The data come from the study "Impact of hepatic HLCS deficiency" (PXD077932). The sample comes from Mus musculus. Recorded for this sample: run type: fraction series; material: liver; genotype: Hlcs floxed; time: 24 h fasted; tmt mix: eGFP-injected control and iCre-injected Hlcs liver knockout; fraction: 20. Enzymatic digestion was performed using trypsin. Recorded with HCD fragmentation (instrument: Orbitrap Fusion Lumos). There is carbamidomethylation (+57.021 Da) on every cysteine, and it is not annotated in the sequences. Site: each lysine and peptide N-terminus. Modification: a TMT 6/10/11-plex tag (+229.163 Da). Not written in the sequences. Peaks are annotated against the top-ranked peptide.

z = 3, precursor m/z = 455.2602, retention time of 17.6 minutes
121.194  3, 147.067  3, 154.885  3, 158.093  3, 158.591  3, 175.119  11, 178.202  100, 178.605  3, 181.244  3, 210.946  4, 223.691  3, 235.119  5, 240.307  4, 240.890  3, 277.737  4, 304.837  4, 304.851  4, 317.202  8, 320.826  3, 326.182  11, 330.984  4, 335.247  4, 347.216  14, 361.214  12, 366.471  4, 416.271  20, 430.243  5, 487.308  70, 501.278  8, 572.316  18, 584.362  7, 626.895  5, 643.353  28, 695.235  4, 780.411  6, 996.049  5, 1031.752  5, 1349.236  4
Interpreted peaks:
ion	m/z
y1+	175.119
y4+	430.243
y5+	501.278
y6+	572.316
y7+	643.353
y8+	780.411
b1+	317.202
b2+	416.271
b3+	487.308
b4+	584.362
b5++	361.214
y1-NH3+	158.093
y3-NH3+	326.182
internal PH	235.119
ID: SVAPHAAASPAR
Confidence in the match: near certain, 99%
Mods: only the fixed ones | Elemental formula: C56[13C]4H99N18[15N]O17 | Monoisotopic mass: 1362.7571 Da | Precursor mass error: +1.2 ppm | Explained intensity: 52% | Backbone bonds with an ion: 9 of 11 | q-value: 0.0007 | Taxon: Mus musculus | Measured neutral mass: 1362.759 Da | Order taken from the database: S9-A11